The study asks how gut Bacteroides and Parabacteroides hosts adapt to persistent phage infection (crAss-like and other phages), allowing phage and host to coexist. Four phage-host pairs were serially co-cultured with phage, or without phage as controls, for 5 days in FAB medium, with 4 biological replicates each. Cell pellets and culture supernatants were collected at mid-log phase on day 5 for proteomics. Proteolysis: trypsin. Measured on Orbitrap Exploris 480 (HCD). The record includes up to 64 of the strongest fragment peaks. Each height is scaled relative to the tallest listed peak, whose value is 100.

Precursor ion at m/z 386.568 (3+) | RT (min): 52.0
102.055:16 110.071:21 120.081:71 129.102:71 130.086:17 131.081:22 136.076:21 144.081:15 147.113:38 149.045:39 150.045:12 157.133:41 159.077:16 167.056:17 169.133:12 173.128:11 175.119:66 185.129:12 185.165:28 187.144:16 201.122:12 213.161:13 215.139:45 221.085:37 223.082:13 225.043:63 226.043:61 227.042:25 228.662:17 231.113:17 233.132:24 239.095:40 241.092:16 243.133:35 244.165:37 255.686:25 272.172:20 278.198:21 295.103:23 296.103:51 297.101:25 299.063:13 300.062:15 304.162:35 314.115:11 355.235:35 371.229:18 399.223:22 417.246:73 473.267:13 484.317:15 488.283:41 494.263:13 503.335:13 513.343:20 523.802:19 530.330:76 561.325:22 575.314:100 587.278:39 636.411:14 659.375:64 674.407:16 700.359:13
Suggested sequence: IKEIVSALER
ID confidence: 0.99
Molecular formula: C51H92N14O16
Backbone bonds with an ion: 7 of 9
Observed mass: 1156.682 Da
Order not fixed by the main ion series: I1-E3
Fragment annotation:
102.055 16 immonium E
110.071 21 ?
120.081 71 ?
129.102 71 ?
130.086 17 ?
131.081 22 ?
136.076 21 ?
144.081 15 ?
147.113 38 ?
149.045 39 ?
150.045 12 ?
157.133 41 ?
159.077 16 ?
167.056 17 ?
169.133 12 ?
173.128 11 ?
175.119 66 y1
185.129 12 ?
185.165 28 ?
187.144 16 ?
201.122 12 ?
213.161 13 ?
215.139 45 ?
221.085 37 ?
223.082 13 ?
225.043 63 ?
226.043 61 ?
227.042 25 ?
228.662 17 ?
231.113 17 ?
233.132 24 ?
239.095 40 ?
241.092 16 ?
243.133 35 ?
244.165 37 ?
255.686 25 ?
272.172 20 ?
278.198 21 ?
295.103 23 ?
296.103 51 ?
297.101 25 ?
299.063 13 ?
300.062 15 ?
304.162 35 y2
314.115 11 ?
355.235 35 ?
371.229 18 b3
399.223 22 ?
417.246 73 y3
473.267 13 ?
484.317 15 b4
488.283 41 y4
494.263 13 ?
503.335 13 ?
513.343 20 ?
523.802 19 ?
530.330 76 ?
561.325 22 ?
575.314 100 y5
587.278 39 ?
636.411 14 ?
659.375 64 ?
674.407 16 ?
700.359 13 ?